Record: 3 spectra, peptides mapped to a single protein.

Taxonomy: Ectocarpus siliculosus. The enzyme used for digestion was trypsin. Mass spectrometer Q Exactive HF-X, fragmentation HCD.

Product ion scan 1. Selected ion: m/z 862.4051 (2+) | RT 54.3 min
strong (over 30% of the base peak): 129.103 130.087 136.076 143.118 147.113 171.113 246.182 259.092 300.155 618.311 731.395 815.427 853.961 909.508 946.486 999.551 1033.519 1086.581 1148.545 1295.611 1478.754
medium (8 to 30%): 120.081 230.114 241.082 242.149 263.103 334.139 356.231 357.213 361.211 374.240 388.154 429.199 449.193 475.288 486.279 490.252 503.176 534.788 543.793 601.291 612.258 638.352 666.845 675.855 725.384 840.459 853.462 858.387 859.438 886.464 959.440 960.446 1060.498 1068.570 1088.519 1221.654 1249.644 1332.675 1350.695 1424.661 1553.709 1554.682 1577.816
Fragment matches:
y1 147.113
y2 246.182
y3 361.211
y4 490.252
y5 618.311
y6 731.395
y8 946.486
y9 1033.519
y10 1148.545
y11 1295.611
y12 1424.661
y13 1553.709
b2 171.113
b3 300.155
b4 429.199
y1-H2O 129.103
y1-NH3 130.087
a2 143.118
int(EE-H2O) 241.082
int(QI) 242.149
int(EE) 259.092
int(FD) 263.103
F immonium 120.081
Best match: AVEEFDSSQIQEDVK
P(correct): 0.99

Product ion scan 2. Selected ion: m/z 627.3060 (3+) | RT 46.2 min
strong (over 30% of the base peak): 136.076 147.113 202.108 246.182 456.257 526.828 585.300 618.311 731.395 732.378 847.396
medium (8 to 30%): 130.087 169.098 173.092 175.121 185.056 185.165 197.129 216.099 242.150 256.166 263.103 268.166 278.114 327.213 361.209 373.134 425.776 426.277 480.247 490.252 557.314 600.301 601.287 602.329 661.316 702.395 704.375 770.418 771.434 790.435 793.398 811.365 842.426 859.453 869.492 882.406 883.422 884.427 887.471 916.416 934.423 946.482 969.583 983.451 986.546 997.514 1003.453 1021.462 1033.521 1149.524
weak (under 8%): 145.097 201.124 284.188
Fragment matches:
y1 147.113
y2 246.182
y3 361.209
y4 490.252
y5 618.311
y6 731.395
y7 859.453
y8 946.482
y9 1033.521
b3 327.213
b4 456.257
b5 585.300
b7 847.396
b8 934.423
b9 1021.462
b10 1149.524
y1-NH3 130.087
y5-H2O 600.301
y5-NH3 601.287
y7-NH3 842.426
b8-H2O 916.416
b9-H2O 1003.453
int(SQ) 216.099
int(QI) 242.150
int(FD) 263.103
int(QED) 373.134
Best match: RAVEEFDSSQIQEDVK
P(correct): 0.99

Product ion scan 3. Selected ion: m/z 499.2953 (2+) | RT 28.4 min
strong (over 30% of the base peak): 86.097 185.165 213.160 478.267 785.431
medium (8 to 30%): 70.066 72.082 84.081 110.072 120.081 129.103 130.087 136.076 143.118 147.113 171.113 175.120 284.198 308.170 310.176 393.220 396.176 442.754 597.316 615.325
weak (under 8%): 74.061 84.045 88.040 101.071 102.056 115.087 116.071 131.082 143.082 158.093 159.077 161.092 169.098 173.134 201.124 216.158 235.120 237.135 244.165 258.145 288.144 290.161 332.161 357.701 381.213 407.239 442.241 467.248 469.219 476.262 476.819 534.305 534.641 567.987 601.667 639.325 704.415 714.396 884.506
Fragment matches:
y1 147.113
y2 310.176
y3 381.213
y4 478.267
y5 615.325
y5++ 308.170
y6 714.396
y6++ 357.701
y7 785.431
y7++ 393.220
y8 884.506
y8++ 442.754
b2 213.160
b3 284.198
y1-H2O 129.103
y1-NH3 130.087
a2 185.165
int(VA-CO) 143.118
int(PA) 169.098
int(VA) 171.113
int(HP) 235.120
int(VH) 237.135
int(PAY) 332.161
int(VAVH) 407.239
int(HPAY) 469.219
P immonium 70.066
V immonium 72.082
K-NH3 immonium 84.081
L/I immonium 86.097
H immonium 110.072
Y immonium 136.076
Best match: LVAVHPAYK
P(correct): 0.99

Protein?
S-isoprenylcysteine O-methyltransferase (Esi_0053_0082, D8LPT1).

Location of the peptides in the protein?
RAVEEFDSSQIQEDVK (52-67), AVEEFDSSQIQEDVK (53-67), LVAVHPAYK (206-214).

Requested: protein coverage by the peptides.
25 of 228 amino acid residues (11%).